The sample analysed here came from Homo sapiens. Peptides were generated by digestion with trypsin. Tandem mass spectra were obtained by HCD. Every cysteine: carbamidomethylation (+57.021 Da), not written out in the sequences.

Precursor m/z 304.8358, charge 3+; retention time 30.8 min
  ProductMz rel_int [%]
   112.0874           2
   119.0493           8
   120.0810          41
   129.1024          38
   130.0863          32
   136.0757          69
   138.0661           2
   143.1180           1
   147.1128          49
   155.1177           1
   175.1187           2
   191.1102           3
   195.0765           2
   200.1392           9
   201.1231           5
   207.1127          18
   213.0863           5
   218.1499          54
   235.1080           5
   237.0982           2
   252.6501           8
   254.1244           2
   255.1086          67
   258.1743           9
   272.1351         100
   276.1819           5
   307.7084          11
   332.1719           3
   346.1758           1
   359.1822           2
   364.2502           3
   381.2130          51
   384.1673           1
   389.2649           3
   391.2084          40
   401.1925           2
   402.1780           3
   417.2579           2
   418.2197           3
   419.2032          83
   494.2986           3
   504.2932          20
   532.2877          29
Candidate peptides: {"DRFLYAK": 0.99}
Mods: none
Formula: C43H65N11O11
Mass error: -1.0 ppm
Matched intensity: 91%
Bond coverage: 5 of 6
Taxon: Homo sapiens
Measured neutral mass: 911.486 Da
Order not shown by the fragments: D1-R2
Fragment ions:
imm(R-NH3)	112.0874
imm(F)	120.0810
y1-H2O	129.1024
y1-NH3	130.0863
imm(Y)	136.0757
y1	147.1128
y3^2	191.1102
y2-H2O	200.1392
y2-NH3	201.1231
internal YA-CO	207.1127
y2	218.1499
internal YA	235.1080
b2-H2O	254.1244
b2-NH3	255.1086
b2	272.1351
y3	381.2130
a3	391.2084
b3-H2O	401.1925
b3-NH3	402.1780
internal RFL	417.2579
b3	419.2032
y4	494.2986
a4	504.2932
b4	532.2877